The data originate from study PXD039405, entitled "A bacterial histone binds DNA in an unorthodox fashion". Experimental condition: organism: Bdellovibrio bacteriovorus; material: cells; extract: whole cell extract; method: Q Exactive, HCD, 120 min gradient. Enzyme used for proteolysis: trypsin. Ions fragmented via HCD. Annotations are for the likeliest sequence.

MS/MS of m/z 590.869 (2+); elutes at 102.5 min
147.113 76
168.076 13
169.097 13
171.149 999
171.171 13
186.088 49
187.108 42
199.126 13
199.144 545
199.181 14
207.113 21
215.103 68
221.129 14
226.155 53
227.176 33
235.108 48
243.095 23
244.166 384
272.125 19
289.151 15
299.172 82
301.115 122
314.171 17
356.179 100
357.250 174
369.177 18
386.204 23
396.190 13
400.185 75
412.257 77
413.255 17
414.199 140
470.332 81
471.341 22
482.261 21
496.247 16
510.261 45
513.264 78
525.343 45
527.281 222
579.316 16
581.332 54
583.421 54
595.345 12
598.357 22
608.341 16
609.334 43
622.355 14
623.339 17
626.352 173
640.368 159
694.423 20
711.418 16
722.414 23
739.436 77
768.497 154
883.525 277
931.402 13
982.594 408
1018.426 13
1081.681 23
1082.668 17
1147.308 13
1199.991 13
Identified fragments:
m/z 147.113: y1+
m/z 244.166: y2+
m/z 357.250: y3+
m/z 470.332: y4+
m/z 583.421: y5+
m/z 768.497: y7+
m/z 883.525: y8+
m/z 982.594: y9+
m/z 199.144: b2+
m/z 226.155: y2-H2O+
m/z 171.149: a2+
m/z 186.088: internal GQ
m/z 187.108: internal VD-CO
m/z 199.181: internal IL-CO
m/z 215.103: internal VD
m/z 227.176: internal IL
m/z 272.125: internal VDG
m/z 299.172: internal GQI
m/z 301.115: internal DGQ
m/z 314.171: internal VVD
m/z 400.185: internal VDGQ
m/z 412.257: internal GQIL
m/z 414.199: internal DGQI
Suggested sequence: VVVDGQILLPK
How sure: 0.99
PTMs: none
Calculated mass: 1179.7227 Da
Intensity explained: 72%
Bonds covered: 8 of 10